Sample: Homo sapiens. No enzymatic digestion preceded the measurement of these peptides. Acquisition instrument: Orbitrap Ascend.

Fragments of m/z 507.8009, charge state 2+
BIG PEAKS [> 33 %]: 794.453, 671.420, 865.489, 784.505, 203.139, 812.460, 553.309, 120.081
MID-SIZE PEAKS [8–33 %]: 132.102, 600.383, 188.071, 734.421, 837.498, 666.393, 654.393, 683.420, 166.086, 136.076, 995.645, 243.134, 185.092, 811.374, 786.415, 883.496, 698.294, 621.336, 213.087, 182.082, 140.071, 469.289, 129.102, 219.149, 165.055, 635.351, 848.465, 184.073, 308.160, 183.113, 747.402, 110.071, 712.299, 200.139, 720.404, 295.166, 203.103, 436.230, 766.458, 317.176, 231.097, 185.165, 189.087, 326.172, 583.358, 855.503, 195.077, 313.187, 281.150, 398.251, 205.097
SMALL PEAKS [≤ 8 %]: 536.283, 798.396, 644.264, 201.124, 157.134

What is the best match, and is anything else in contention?
ETIARLQAL - near certain, 99%

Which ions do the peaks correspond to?
132.10 = y1; 203.14 = y2; 600.38 = y5; 671.42 = y6; 784.51 = y7; 231.10 = b2; 812.46 = b7; 883.50 = b8; 313.19 = y3-18; 583.36 = y5-17; 654.39 = y6-17; 213.09 = b2-18; 326.17 = b3-18; 553.31 = b5-18; 666.39 = b6-18; 794.45 = b7-18; 865.49 = b8-18; 203.10 = a2; 855.50 = a8; 398.25 = internal-RLQ; 469.29 = internal-ARLQ

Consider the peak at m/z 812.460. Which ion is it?
m/z 812.460: b7, the first 7 residues (ETIARLQ), charge 1+.

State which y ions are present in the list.
y1, y2, y5, y6 and y7.

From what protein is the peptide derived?
DENN domain-containing protein 5A (DENND5A, Q6IQ26), residues 467 to 475 (not unique: other genes encoding it, 1).